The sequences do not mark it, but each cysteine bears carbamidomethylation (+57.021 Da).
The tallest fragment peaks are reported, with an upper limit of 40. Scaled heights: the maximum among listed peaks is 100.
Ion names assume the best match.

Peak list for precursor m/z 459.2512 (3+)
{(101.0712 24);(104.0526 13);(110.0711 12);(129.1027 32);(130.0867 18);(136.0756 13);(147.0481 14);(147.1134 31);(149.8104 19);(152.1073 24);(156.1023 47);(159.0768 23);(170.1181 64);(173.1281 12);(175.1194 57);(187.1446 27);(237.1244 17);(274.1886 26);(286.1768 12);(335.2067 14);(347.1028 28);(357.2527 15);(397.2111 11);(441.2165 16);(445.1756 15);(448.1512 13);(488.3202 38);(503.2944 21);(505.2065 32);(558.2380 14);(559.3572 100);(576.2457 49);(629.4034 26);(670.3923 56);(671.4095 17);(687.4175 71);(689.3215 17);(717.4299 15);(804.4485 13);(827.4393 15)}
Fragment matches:
- y(1) +R, 175.1194
- y(2) +V, 274.1886
- y(3) +K[hydroxyisobutyryl], 488.3202
- y(4) +A, 559.3572
- y(5) +Q, 687.4175
- b(4), 505.2065
- b(5) +A, 576.2457
- y(5)-NH3, 670.3923
- b(5)-H2O, 558.2380
- int AK[hydroxyisobutyryl], 286.1768
- int CDA, 347.1028
- int TCDA, 448.1512
- immonium Q, 101.0712
Call: KTCDALQAK[hydroxyisobutyryl]VR [0.90]
PTMs: hydroxyisobutyrylation on K9
Mass error: +2.1 ppm
Bond coverage: 7 of 10
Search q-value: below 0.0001
Protein: NAD(P) transhydrogenase, mitochondrial (Nnt, Q61941)
Location: 1071-1081
Protein's organism: Mus musculus
Order not shown by the fragments: K1-D4

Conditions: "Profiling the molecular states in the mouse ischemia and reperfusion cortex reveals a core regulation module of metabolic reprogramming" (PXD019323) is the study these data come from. Species sampled: Mus musculus. The proteins underwent trypsin digestion. Which instrument and fragmentation? Q Exactive Plus and HCD.